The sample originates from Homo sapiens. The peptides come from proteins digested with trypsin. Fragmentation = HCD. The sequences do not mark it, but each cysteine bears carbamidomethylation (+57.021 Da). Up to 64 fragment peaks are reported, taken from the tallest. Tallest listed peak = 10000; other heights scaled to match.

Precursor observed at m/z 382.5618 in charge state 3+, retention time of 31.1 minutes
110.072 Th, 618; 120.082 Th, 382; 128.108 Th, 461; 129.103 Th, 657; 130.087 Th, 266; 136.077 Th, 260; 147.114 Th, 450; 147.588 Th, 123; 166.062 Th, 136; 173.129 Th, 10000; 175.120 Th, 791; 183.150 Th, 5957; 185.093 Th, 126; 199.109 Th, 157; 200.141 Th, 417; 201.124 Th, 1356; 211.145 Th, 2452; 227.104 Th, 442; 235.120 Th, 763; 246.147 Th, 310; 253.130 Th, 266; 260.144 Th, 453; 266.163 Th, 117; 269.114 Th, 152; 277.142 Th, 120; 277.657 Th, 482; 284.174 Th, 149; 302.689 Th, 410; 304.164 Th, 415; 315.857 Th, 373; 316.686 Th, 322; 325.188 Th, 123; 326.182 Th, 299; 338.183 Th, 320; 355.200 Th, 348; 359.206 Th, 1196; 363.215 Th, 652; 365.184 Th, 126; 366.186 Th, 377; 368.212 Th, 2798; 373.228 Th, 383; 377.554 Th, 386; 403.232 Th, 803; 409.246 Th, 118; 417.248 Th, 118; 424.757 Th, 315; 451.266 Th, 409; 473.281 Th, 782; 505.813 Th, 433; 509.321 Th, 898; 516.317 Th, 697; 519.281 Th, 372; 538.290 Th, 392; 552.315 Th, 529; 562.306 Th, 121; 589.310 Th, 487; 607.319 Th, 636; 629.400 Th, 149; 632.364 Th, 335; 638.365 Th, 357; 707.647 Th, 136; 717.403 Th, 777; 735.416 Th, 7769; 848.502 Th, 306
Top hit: SLPLPEKPHK [almost certain]
Modified residues: none | Elemental formula: C53H88N14O14 | Precursor error: +2.7 ppm | Explained intensity: 76% | Source protein: Sulfhydryl oxidase 2 (QSOX2, Q6ZRP7) | Location: 296-305 | Protein's organism: Homo sapiens | Neutral mass: 1144.664 Da | Order not fixed by the main ion series: S1-L2, K7-P8
Labelled peaks: 110.072 H immonium; 129.103 y1-H2O; 130.087 y1-NH3; 147.114 y1; 173.129 a2; 183.150 int. LP-CO; 199.109 int. PE-CO; 201.124 b2; 211.145 int. LP; 227.104 int. PE; 235.120 int. PH; 266.163 y2-H2O; 284.174 y2; 315.857 y8^3; 355.200 int. PEK; 359.206 y6-H2O^2; 363.215 y3-H2O; 368.212 y6^2; 424.757 y7^2; 473.281 y8^2; 509.321 y4; 589.310 int. PEKPH; 638.365 y5; 717.403 y6-H2O; 735.416 y6; 848.502 y7